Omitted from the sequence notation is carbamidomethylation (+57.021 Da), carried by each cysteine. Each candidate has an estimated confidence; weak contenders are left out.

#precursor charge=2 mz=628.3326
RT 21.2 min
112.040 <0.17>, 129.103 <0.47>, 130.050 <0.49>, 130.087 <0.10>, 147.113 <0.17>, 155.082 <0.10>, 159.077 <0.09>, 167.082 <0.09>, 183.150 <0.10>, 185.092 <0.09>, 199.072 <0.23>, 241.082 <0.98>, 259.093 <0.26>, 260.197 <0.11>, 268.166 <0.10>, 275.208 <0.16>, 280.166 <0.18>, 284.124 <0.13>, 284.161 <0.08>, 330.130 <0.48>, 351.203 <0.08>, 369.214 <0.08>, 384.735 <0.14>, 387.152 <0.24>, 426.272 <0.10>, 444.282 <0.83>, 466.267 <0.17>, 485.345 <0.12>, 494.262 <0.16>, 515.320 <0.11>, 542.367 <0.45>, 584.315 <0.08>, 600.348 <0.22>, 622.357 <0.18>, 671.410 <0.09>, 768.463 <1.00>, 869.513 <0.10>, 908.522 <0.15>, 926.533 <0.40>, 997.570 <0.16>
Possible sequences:
#1 [Acetyl]-SEAGTPEGPIKK (confidence 0.99)
Formula: C54H90N14O20
Matched intensity: 71%
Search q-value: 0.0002
Source protein: Musculoskeletal embryonic nuclear protein 1 (Mustn1, Q99JI1)
Taxon: Mus musculus
Order taken from the database: P9-I10
Peak labels: 147.113 -> y1; 275.208 -> y2; 485.345 -> y4; 542.367 -> y5; 671.410 -> y6; 768.463 -> y7; 384.735 -> y7^2; 869.513 -> y8; 926.533 -> y9; 997.570 -> y10; 130.050 -> b1; 259.093 -> b2; 330.130 -> b3; 387.152 -> b4; 129.103 -> y1-H2O; 130.087 -> y1-NH3; 908.522 -> y9-H2O; 241.082 -> b2-H2O; 155.082 -> int. GP; 159.077 -> int. GT; 268.166 -> int. GPI; 284.124 -> int. PEG; 494.262 -> int. PEGPI; 622.357 -> int. PEGPIK

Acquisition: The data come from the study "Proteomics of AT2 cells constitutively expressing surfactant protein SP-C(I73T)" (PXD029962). The sample was taken from Mus musculus. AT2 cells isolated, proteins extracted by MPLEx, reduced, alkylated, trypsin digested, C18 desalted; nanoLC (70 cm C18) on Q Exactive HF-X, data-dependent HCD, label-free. Recorded for this sample: strain: C57BL/6J; material: isolated lung alveolar type 2 cells; genotype: Sftpc I73T knock-in (I73T/CreERT). Protease for the digest: trypsin. The fragmentation method was HCD.